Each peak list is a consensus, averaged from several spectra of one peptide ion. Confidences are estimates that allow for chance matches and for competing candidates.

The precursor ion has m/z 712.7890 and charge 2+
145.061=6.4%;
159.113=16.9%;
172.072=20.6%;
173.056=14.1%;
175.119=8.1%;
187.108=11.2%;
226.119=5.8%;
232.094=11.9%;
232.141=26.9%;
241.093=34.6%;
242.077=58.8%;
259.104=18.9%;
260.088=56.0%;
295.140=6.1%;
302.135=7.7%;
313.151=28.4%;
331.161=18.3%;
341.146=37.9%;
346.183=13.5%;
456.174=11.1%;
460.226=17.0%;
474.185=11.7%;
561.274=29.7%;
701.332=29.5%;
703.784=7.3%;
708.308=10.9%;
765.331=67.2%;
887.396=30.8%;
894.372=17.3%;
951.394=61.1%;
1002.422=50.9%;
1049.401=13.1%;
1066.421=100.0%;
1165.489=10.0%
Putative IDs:
- N(deam)GSVDGEGM(ox)TNNGR | firm
Mods: deamidation on N1 and oxidation on M9
Calculated monoisotopic mass: 1423.5634 Da
Matched intensity: 87%
Bond coverage: 12 of 13
Stretches of unproven order: N1-G2
Peak annotations:
175.119  y1
232.141  y2
346.183  y3
460.226  y4
561.274  y5
708.308  y6
765.331  y7
894.372  y8
951.394  y9
1066.421  y10
1165.489  y11
173.056  b2
260.088  b3
474.185  b5
701.332  y7-64
887.396  y9-64
1002.422  y10-64
1049.401  y10-17
242.077  b3-18
341.146  b4-18
456.174  b5-18
145.061  a2
232.094  a3
703.784  precursor-18^2
159.113  int SV-28
172.072  int NG
187.108  int SV
302.135  int SVD

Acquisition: In terms of species, the sample is from Escherichia coli. Fragmentation by HCD.